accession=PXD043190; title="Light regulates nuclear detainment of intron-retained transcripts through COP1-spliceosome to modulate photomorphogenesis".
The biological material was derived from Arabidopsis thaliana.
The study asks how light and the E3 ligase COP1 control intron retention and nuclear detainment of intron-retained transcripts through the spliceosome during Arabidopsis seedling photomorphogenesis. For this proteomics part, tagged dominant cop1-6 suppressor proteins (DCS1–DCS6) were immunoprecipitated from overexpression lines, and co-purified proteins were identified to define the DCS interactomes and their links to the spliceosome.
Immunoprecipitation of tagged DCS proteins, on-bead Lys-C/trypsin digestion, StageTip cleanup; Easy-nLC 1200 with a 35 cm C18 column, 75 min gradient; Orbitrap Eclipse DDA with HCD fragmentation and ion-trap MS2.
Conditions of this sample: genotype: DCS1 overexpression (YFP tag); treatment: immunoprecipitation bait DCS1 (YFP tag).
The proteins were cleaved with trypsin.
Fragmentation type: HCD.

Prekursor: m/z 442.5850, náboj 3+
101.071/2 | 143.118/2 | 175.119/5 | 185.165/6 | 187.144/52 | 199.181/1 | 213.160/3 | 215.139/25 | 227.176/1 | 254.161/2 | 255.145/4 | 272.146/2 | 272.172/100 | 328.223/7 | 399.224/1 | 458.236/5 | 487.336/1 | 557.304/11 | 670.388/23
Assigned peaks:
immonium Q	101.071
y1	175.119
y4	487.336
Candidate sequences:
- (-17.03)-QKEEEVLALKR 0.60
- something unlisted 0.40
Observed mass: 1324.733 Da
Apparently also in the isolation window: TLLVADPR (2+), giving b2 215.139, y2 272.172, b3 328.223, y4 458.236, y5 557.304, y6 670.388